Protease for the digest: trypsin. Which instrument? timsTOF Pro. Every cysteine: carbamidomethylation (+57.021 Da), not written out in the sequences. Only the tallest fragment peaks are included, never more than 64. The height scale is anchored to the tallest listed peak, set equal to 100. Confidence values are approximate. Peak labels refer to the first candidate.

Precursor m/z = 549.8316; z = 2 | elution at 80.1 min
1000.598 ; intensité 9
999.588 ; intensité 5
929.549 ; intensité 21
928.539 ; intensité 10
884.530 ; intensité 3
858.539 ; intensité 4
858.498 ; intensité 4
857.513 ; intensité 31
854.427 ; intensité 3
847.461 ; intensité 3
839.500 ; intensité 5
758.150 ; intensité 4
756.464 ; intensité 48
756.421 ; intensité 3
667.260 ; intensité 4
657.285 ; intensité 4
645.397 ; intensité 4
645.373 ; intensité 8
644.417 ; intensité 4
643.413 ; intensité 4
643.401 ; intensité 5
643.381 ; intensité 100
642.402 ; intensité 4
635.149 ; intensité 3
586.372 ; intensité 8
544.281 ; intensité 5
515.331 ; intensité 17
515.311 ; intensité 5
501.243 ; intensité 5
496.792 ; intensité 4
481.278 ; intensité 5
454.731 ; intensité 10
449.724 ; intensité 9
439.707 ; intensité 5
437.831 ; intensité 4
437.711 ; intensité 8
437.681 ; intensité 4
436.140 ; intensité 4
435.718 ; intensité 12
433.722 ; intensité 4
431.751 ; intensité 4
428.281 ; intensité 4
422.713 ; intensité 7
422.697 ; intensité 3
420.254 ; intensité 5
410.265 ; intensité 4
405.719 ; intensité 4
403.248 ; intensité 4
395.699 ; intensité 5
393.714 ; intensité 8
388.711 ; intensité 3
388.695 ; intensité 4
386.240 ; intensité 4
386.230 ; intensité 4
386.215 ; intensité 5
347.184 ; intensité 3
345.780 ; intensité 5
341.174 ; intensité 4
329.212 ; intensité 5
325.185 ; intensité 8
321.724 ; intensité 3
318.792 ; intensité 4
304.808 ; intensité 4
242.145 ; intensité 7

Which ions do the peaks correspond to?
y4 515.33 | y5 586.37 | y6 643.38 | y7 756.46 | y8 857.51 | y9 928.54 | y10 999.59 | b3 242.15 | y8-H2O 839.50 | y8-H2O++ 420.25 | b4-H2O 325.19

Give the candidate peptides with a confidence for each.
VAATLGAILNR 0.99

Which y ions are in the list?
y4, y5, y6, y7, y8, y9 and y10.

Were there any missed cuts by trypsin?
Zero.

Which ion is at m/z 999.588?
m/z 999.588 is assigned as y10, that is, the last 10 residues (AATLGAILNR), charge 1+.

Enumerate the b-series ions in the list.
b3.